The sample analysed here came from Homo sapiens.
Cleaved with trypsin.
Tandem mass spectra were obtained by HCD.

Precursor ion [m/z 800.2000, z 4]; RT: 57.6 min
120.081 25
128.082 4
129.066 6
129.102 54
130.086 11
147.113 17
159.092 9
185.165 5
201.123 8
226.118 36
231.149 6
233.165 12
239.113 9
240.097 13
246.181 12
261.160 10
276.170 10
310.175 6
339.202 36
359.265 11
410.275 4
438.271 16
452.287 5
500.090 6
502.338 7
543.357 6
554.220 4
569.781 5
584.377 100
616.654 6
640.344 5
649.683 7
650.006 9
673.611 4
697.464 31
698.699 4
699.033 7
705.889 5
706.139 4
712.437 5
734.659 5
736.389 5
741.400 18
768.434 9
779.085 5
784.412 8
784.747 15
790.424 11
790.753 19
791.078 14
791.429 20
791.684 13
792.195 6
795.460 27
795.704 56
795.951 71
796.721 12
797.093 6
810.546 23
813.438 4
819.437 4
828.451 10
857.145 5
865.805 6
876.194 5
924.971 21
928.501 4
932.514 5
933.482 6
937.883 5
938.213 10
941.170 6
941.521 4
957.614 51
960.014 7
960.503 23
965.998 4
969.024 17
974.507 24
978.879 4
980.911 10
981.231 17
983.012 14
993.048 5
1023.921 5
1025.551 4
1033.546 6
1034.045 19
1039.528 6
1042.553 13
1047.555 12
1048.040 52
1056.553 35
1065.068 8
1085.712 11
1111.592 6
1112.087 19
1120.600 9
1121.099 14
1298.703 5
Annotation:
- 147.113: y1
- 246.181: y2
- 359.265: y3
- 584.377: y5
- 697.464: y6
- 810.546: y7
- 957.614: y8
- 1085.712: y9
- 543.357: y9++
- 937.883: y24+++
- 933.482: b16++
- 983.012: b17++
- 1056.553: b18++
- 1120.600: b19++
- 129.102: y1-H2O
- 130.086: y1-NH3
- 239.113: b2-H2O
- 240.097: b2-NH3
- 554.220: b5-H2O
- 569.781: b10-NH3++
- 924.971: b16-NH3++
- 974.507: b17-NH3++
- 1047.555: b18-H2O++
- 1048.040: b18-NH3++
- 1111.592: b19-H2O++
- 1112.087: b19-NH3++
- 1298.703: b22-NH3++
- 795.704: prec-NH3++++
- 226.118: internal-PQ
- 233.165: internal-FI-CO
- 261.160: internal-FI
- 276.170: internal-FK
- 339.202: internal-IPQ
- 438.271: internal-PQIV
- 452.287: internal-IIPQ
- 502.338: internal-KFII
- 120.081: immonium F
- 795.951: prec-NH3++++ iso1
- 938.213: y24+++ iso1
- 1121.099: b19++ iso1
Best hit: QQEGESRLNLVQRNVNVFKFIIPQIVK via the M+1 peak
Confidence in the match: 0.80